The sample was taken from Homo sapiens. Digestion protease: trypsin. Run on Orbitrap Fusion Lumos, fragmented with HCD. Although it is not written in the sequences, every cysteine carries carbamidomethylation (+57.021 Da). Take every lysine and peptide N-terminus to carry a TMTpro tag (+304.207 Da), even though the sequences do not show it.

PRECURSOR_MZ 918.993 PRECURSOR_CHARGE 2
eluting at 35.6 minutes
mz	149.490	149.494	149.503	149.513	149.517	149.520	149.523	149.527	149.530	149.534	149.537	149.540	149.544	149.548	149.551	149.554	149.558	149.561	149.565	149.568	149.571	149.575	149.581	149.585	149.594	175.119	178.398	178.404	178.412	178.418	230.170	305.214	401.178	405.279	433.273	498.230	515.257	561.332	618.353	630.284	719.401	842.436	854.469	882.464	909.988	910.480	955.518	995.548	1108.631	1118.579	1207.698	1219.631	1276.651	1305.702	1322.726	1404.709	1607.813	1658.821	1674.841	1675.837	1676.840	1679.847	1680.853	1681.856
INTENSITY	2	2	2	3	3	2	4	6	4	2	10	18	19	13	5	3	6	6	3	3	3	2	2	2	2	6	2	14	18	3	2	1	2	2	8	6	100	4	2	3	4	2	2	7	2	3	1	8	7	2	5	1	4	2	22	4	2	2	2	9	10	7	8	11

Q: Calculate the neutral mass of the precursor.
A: Result 1835.971 Da; calc: (m/z − 1.00728) × 2.

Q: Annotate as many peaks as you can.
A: y1 +R = 175.119, y4 +PNE = 515.257, y5 +D = 630.284, y7 +LV = 842.436, y8 +L = 955.518, y9 +Y = 1118.579, y10 +T = 1219.631, y11 +G = 1276.651, y12 +Q = 1404.709, b1 +Q = 433.273, b2 +Q = 561.332, b3 +G = 618.353, b4 +T = 719.401, b5 +Y = 882.464, b6 +L = 995.548, b7 +L = 1108.631, b8 +V = 1207.698, b9 +D = 1322.726, y3-17 = 401.178, y4-17 = 498.230, b9-17 = 1305.702, a1 = 405.279, a5 = 854.469, p-18^2+ = 909.988, p-17^2+ = 910.480, whole tag = 305.214

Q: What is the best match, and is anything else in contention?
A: QQGTYLLVDPNER - 99%

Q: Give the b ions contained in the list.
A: b1, b2, b3, b4, b5, b6, b7, b8 and b9.